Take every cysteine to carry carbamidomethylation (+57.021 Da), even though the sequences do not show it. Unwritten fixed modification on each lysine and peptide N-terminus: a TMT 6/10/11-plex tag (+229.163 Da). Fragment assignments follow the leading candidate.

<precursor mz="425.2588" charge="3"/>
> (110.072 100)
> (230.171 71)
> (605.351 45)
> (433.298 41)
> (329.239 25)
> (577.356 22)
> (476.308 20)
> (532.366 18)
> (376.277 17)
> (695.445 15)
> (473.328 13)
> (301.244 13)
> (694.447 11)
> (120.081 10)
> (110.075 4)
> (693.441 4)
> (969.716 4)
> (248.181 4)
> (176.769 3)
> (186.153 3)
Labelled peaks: {"y1 +K": 376.28, "y2 +G": 433.30, "y3 +V": 532.37, "b1 +V": 329.24, "b2 +F": 476.31, "b3 +E": 605.35, "a1": 301.24, "a3": 577.36, "imm. H": 110.07, "imm. F": 120.08, "tag ion": 230.17}
Top hit: VFEHVGK
Estimated confidence: 0.99
Other candidates: none in contention
Modified residues: only the fixed ones
Theoretical neutral mass: 1272.7596 Da
Mass error: -3.9 ppm
Cleavages seen: 6 of 6
Protein: Catalase (cat, Q9PT92)
Species: Danio rerio
Precursor neutral mass: 1272.755 Da

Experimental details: Sample organism: Danio rerio. Experimental condition: material: liver; time: 21 days exposure. Digestion: trypsin. Measurements were performed with Q Exactive as the instrument.